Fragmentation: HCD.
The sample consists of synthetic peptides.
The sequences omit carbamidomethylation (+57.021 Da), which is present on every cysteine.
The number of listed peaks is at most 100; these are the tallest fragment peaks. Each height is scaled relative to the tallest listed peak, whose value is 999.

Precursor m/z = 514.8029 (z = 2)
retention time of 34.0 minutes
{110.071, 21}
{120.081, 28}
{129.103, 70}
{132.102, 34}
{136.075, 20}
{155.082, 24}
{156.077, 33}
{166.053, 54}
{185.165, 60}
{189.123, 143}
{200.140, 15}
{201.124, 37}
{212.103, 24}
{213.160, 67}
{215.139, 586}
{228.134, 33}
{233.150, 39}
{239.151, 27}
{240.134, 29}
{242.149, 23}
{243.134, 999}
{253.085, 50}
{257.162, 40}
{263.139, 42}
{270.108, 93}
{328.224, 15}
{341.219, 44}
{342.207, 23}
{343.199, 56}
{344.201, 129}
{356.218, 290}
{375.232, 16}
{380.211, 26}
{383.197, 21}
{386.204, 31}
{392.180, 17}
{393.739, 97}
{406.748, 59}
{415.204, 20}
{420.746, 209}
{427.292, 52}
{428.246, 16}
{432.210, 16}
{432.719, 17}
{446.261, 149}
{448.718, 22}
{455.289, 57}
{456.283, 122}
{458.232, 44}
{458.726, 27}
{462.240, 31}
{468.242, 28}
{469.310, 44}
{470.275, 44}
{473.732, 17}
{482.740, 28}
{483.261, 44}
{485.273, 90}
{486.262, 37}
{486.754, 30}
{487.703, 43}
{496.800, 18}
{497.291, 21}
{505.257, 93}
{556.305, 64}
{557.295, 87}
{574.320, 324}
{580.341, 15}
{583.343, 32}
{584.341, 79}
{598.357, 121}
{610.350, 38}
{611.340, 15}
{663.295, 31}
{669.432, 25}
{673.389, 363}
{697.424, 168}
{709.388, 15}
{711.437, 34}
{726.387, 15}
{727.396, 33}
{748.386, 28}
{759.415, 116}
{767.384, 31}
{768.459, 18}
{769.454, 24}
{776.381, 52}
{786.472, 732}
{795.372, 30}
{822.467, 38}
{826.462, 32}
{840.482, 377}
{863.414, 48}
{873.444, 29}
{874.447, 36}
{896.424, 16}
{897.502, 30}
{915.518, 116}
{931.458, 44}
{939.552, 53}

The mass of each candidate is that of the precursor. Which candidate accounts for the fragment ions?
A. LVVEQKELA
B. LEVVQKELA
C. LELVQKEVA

Candidate C.

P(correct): 0.99
Peak annotations: internal LV-CO 185.165, y2 189.123, internal VQ-CO 200.140, internal LV 213.160, a2 215.139, internal VQ 228.134, b2 243.134, internal QK 257.162, a3 328.224, internal LVQ 341.219, b3 356.218, internal QKE 386.204, y7^2+ 393.739, b7^2+ 420.746, a4 427.292, y4-H2O 428.246, y4 446.261, b4 455.289, internal LVQK 469.310, b8^2+ 470.275, internal VQKE 485.273, y5-H2O 556.305, y5-NH3 557.295, y5 574.320, b5 583.343, y6 673.389, b6 711.437, y7-H2O 768.459, y7 786.472, b7-H2O 822.467, b7 840.482, y8-H2O 897.502, y8 915.518, b8 939.552